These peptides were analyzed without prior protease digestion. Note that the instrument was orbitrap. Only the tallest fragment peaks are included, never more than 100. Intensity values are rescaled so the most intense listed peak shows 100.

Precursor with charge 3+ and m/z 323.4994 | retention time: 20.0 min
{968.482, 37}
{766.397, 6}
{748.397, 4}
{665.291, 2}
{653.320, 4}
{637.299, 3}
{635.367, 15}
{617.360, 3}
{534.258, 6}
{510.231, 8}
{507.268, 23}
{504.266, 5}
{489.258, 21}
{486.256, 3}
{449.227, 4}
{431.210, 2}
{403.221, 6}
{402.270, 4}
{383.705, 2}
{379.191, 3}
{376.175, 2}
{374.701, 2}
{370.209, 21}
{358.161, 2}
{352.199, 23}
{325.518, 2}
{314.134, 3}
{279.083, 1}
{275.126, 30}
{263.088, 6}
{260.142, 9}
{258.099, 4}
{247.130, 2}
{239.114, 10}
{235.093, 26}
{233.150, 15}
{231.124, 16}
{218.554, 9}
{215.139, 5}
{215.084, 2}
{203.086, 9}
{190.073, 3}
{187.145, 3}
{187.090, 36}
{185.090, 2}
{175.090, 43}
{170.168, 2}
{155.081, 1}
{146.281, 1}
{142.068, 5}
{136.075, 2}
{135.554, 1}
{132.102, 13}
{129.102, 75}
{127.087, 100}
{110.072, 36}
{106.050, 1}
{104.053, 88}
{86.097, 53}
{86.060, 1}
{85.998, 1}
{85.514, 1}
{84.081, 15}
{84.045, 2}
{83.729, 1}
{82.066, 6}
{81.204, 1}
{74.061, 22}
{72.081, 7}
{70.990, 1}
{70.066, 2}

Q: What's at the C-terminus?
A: That is leucine or isoleucine (L/I).

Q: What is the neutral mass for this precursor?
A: 967.476 Da = 3 × (m/z − 1.00728).

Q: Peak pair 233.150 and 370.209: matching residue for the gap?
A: A difference of 137.059 is observed; it matches histidine (H), residue mass 137.059.

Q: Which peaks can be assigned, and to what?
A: imm M = 104.05 | imm L/I = 86.10 | a2 = 175.09 | precursor = 968.48 | imm H = 110.07 | internal-HH = 275.13 | internal-MM-CO = 235.09 | y3-H2O = 352.20 | y4 = 507.27 | imm T = 74.06 | y3 = 370.21 | y4-H2O = 489.26 | y2 = 233.15 | imm K-NH3 = 84.08 | y5 = 635.37 | y1 = 132.10 | internal-HT = 239.11 | internal-MK = 260.14 | b2 = 203.09 | internal-MKHH = 534.26 | internal-KHH = 403.22 | y6 = 766.40 | internal-MM = 263.09 | y2-H2O = 215.14 | internal-KHHT = 504.27 | y7(2+) = 449.23 | y6-H2O = 748.40 | y5-H2O = 617.36 | y6(2+) = 383.71 | internal-HH-CO = 247.13 | internal-HHT-H2O = 358.16 | internal-HHT = 376.18 | y6-H2O(2+) = 374.70

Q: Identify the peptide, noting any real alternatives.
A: AMMKHHTL
How sure: confident, 99%

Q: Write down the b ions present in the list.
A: b2.